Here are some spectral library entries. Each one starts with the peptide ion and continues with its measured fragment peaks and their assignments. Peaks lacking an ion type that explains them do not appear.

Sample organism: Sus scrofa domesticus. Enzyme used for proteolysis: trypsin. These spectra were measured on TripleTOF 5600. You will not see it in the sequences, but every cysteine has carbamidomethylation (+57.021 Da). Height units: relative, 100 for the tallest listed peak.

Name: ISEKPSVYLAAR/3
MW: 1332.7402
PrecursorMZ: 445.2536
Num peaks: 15
136.074 15 Imm-Y
246.157 5 y2
317.193 53 y3
430.278 46 y4
593.340 40 y5
642.346 10 b6
692.407 5 y6
741.411 32 b7
779.443 7 y7
876.491 100 y8
904.475 17 b8
1004.593 9 y9
1133.635 10 y10
1220.666 56 y11
1333.753 45 parent
Confidence: 0.99

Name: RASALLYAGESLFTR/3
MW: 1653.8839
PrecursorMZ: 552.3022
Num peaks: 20
136.075 15 Imm-Y
175.121 3 y1
259.141 2 y2-17
276.167 7 y2
423.236 22 y3
499.295 35 b5
536.325 8 y4
584.391 22 a6
612.381 100 b6
623.357 28 y5
747.452 7 a7
752.397 12 y6
775.445 30 b7
791.415 5 y7-18
809.412 64 y7
846.473 15 b8
863.432 3 y8-17
880.445 35 y8
1032.549 3 b10
1043.501 13 y9
Confidence: 0.99

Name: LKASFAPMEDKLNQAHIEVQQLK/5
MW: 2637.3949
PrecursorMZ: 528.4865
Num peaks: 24
110.071 11 Imm-H
120.080 8 Imm-F
147.113 7 y1
201.108 15 internal PM-28
229.099 7 internal PM
242.189 7 b2
244.131 7 internal DK
288.135 7 internal ASF-18
306.145 13 internal ASF
371.226 7 y3-17
434.243 8 internal KASF
547.320 26 b5
598.323 11 y15(3+)
615.377 7 y5
618.360 38 b6
642.009 24 y16(3+)
710.907 10 y12(2+)
744.429 23 y6
832.459 10 y14(2+)
857.508 14 y7
962.498 5 y16(2+)
994.551 10 y8
1065.612 7 y9
2021.055 100 y17
Confidence: 0.99